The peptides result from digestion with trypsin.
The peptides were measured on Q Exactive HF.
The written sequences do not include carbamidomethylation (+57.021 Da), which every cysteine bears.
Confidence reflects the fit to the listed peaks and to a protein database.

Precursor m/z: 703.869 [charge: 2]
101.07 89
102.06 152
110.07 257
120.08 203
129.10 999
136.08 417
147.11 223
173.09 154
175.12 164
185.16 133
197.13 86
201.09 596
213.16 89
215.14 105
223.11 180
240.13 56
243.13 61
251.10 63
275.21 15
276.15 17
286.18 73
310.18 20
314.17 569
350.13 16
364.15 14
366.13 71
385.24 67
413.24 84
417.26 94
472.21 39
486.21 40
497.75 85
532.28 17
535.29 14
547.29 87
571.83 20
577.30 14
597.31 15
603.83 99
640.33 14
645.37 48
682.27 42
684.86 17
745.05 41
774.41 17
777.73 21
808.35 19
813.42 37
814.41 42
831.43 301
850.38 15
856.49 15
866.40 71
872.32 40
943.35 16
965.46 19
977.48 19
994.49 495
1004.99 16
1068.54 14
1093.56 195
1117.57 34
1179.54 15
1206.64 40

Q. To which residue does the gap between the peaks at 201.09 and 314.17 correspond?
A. Observed difference: 113.08. Matching residue: leucine or isoleucine (L/I). Residue mass: 113.08.

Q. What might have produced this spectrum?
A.
1. AEIVYGEIDRNK, 99%

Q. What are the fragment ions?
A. 102.06 = imm. E | 129.10 = y1-H2O | 136.08 = imm. Y | 147.11 = y1 | 173.09 = a2 | 185.16 = internal IV-CO | 201.09 = b2 | 213.16 = internal IV | 215.14 = internal EI-CO | 243.13 = internal EI | 286.18 = a3 | 314.17 = b3 | 350.13 = internal YGE | 385.24 = a4 | 413.24 = b4 | 417.26 = y3 | 497.75 = y8²⁺ | 532.28 = y4 | 547.29 = y9²⁺ | 603.83 = y10²⁺ | 645.37 = y5 | 774.41 = y6 | 813.42 = y7-H2O | 814.41 = y7-NH3 | 831.43 = y7 | 994.49 = y8 | 1093.56 = y9 | 1206.64 = y10